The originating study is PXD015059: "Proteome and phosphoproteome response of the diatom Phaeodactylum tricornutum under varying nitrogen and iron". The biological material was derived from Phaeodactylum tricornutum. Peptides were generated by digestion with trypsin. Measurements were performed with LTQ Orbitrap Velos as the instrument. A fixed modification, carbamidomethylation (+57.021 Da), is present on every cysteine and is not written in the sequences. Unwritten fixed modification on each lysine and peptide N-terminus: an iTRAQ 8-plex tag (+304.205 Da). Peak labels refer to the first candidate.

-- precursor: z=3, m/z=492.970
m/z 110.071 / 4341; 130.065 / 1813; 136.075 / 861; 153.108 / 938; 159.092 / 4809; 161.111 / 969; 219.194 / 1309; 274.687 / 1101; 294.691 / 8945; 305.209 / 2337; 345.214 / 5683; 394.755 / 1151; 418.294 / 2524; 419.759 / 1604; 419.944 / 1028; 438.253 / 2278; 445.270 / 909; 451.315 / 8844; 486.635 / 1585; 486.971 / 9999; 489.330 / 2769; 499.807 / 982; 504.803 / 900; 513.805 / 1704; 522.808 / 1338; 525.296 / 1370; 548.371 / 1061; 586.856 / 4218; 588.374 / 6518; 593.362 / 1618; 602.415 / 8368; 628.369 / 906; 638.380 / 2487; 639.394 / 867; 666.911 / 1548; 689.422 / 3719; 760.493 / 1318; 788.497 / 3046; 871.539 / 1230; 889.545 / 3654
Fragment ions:
y1: 451.315
y2: 588.374
y2^2+: 294.691
y3: 689.422
y3^2+: 345.214
y4^2+: 438.253
b1: 418.294
b2: 489.330
b3: 602.415
b4: 788.497
b5: 889.545
b6^2+: 513.805
b6-18^2+: 504.803
a4: 760.493
p-18^3+: 486.971
H immonium: 110.071
W immonium: 159.092
whole tag: 305.209
Proposed sequence: LALWTHK, 0.90
Modified residues: only the fixed ones
Elemental formula: C56[13C]14H113N17[15N]2O15
Theoretical neutral mass: 1475.9074 Da
Matched intensity: 73%
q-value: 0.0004
Source protein: p-aminobenzoic acid synthase (PTTT1_LOCUS668, A0A8J9WYB4)
Measured neutral mass: 1475.888 Da